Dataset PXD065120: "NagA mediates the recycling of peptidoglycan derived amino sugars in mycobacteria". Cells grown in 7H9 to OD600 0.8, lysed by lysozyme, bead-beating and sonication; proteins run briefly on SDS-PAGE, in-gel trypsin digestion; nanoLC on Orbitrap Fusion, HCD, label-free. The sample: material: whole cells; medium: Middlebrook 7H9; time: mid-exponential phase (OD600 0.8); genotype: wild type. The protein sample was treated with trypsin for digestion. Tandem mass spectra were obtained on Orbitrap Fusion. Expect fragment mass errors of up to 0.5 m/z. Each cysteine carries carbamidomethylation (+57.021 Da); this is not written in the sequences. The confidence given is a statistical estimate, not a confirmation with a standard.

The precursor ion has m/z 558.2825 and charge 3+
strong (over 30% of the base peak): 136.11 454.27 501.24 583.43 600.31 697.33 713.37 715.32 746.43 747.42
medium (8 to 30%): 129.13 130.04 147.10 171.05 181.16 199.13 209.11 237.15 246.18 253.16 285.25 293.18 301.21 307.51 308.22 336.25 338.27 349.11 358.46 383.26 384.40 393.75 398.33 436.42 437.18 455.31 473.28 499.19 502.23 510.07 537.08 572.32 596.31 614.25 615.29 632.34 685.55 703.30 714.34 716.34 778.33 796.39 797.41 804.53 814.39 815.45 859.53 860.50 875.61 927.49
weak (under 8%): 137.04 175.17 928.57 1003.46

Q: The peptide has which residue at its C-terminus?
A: Lysine (K).

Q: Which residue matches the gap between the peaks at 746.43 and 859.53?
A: It works out to 113.10, which fits leucine or isoleucine (L/I) (residue mass 113.08).

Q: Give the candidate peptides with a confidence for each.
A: TPYHDTVIYEAHVK
Reliability: 99%

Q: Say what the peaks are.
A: 129.13 y1-H2O+; 136.11 imm Y; 147.10 y1+; 171.05 a2+; 181.16 b2-H2O+; 199.13 b2+; 246.18 y2+; 358.46 b6++; 383.26 y3+; 454.27 y4+; 455.31 y4+ iso1; 499.19 b4+; 583.43 y5+; 596.31 b5-H2O+; 614.25 b5+; 697.33 b6-H2O+; 715.32 b6+; 716.34 b6+ iso1; 746.43 y6+; 747.42 y6+ iso1; 796.39 b7-H2O+; 797.41 b7-H2O+ iso1; 814.39 b7+; 815.45 b7+ iso1; 859.53 y7+; 860.50 y7+ iso1; 927.49 b8+; 928.57 b8+ iso1

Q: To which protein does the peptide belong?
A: Glycogen debranching enzyme GlgX (glgX, A0QX62), residues 165 to 178.